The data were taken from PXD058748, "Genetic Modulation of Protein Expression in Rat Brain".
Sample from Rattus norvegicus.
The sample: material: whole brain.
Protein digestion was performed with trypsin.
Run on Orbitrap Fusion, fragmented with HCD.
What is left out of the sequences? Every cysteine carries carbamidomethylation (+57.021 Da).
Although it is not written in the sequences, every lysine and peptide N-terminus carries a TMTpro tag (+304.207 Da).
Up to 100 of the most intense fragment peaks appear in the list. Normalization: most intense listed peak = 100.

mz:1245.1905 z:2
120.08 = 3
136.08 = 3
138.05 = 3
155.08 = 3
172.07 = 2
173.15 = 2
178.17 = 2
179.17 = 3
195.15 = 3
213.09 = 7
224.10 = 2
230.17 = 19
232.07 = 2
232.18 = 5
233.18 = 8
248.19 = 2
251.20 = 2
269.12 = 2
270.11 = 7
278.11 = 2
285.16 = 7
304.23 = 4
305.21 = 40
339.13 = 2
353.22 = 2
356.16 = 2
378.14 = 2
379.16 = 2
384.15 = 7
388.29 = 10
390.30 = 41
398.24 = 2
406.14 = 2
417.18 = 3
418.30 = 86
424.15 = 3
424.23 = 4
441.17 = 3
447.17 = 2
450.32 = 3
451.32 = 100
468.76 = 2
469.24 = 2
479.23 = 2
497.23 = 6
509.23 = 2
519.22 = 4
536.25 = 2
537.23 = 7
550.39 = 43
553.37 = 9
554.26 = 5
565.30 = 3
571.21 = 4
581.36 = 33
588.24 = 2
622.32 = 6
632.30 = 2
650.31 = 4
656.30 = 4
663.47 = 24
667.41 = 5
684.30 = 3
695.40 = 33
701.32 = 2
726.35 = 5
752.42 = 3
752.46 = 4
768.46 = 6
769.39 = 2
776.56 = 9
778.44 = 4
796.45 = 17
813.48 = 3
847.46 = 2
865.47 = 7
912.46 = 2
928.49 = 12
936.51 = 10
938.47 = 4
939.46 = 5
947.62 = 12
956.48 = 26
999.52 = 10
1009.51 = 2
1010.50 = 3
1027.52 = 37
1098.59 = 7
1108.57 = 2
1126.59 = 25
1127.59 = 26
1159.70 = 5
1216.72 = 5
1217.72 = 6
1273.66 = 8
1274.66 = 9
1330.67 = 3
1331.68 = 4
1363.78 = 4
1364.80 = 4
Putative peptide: LYNTCAVFGPDGNLLVK (secure)
Modified residues: only the fixed ones
Elemental formula: C101[13C]14H183N23[15N]4O31S
Calculated monoisotopic mass: 2488.3645 Da
Precursor error: +0.8 ppm
From protein: Omega-amidase NIT2 (Nit2, Q497B0)
Protein positions: 93-109
Observed mass: 2488.366 Da
Stretches of unproven order: P10-D11, G12-N13
Fragment annotation: 451.32 y1; 550.39 y2; 663.47 y3; 776.56 y4; 947.62 y6; 1159.70 y8; 1216.72 y9; 1363.78 y10; 847.46 y13++; 418.30 b1; 581.36 b2; 695.40 b3; 796.45 b4; 956.48 b5; 1027.52 b6; 1126.59 b7; 1273.66 b8; 1330.67 b9; 778.44 b4-H2O; 938.47 b5-H2O; 939.46 b5-NH3; 1009.51 b6-H2O; 1010.50 b6-NH3; 1108.57 b7-H2O; 390.30 a1; 553.37 a2; 667.41 a3; 768.46 a4; 928.49 a5; 999.52 a6; 1098.59 a7; 155.08 GP internal; 172.07 GN internal; 213.09 PD internal; 232.07 CA internal; 270.11 GPD internal; 278.11 YN internal; 285.16 GNL internal; 379.16 YNT internal; 384.15 PDGN internal; 398.24 GNLL internal; 417.18 FGPD internal; 447.17 NTCA internal; 497.23 PDGNL internal; 120.08 imm F; 136.08 imm Y; 305.21 tag ion; 1127.59 b7 isotope; 1217.72 y9 isotope; 1274.66 b8 isotope; 1331.68 b9 isotope; 1364.80 y10 isotope